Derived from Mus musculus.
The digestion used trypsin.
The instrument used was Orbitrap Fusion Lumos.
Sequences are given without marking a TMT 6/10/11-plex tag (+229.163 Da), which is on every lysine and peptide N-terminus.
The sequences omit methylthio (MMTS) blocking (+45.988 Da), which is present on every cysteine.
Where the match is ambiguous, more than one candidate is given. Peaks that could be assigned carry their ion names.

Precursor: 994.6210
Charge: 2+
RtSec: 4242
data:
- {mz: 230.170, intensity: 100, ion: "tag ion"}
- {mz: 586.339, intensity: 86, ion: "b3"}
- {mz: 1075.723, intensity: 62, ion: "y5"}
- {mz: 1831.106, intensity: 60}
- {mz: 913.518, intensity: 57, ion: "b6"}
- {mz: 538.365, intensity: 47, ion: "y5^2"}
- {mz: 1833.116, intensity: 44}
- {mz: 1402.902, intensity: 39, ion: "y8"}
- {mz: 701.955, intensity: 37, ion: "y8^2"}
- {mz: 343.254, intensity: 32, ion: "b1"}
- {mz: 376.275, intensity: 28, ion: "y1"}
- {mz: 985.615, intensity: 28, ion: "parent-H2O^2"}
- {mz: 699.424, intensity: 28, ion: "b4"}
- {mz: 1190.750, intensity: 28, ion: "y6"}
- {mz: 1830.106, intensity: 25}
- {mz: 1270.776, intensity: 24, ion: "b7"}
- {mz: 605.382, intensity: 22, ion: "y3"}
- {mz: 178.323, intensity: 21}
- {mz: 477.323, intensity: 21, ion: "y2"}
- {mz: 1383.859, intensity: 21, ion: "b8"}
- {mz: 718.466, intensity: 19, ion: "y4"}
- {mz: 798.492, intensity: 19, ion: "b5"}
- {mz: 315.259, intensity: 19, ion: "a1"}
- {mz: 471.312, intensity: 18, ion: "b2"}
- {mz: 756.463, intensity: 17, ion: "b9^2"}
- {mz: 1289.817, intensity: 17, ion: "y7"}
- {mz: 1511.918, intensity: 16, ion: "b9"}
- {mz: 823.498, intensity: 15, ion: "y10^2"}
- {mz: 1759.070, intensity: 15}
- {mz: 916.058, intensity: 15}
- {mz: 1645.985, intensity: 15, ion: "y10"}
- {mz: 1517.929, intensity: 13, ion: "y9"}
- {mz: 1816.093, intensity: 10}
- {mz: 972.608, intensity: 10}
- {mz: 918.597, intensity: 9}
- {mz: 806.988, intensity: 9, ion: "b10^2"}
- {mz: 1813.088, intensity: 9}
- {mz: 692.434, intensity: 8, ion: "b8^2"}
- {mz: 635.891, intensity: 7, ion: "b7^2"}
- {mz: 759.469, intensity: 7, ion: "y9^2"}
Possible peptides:
#1 LQDLVDKLQTK (confidence 0.99)
Modifications: only the fixed ones
Mass error: -0.6 ppm
Share of listed intensity explained: 80%
Cleavages seen: 10 of 10
From protein: Myosin-4 (Myh4, Q5SX39)
Location: 1868-1878
Protein's organism: Mus musculus
Order taken from the database: none